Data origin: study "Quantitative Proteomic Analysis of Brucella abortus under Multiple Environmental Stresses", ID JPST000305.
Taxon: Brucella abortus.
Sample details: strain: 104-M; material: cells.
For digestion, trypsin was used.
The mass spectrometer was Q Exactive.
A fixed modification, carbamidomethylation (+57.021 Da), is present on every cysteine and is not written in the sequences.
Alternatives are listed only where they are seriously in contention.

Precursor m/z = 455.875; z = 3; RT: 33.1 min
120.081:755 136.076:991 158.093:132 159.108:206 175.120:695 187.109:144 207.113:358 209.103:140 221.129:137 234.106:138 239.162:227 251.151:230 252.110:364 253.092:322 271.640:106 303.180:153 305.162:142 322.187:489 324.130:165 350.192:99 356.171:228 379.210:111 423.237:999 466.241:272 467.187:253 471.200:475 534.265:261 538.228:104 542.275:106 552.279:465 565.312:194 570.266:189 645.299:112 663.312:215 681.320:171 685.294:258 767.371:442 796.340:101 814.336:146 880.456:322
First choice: FAHDVDEETFR (prob. 99%)
Mods: none; Matched intensity: 59%; Observed mass: 1364.603 Da
Assigned peaks: immonium F = 120.081, y1-NH3 = 158.093, y1 = 175.120, internal AH = 209.103, internal HD = 253.092, y2-NH3 = 305.162, y2 = 322.187, internal AHD = 324.130, b3 = 356.171, y3 = 423.237, internal HDVD = 467.187, b4 = 471.200, y4-H2O = 534.265, a5 = 542.275, y4 = 552.279, b5 = 570.266, y5-H2O = 663.312, y5 = 681.320, b6 = 685.294, y6 = 796.340, b7 = 814.336
Probably mixed in: AYGGHLSDVYGAR/3 at m/z 455.89, with y3 = 303.180, y4 = 466.241, y5 = 565.312, y7 = 767.371, y8 = 880.456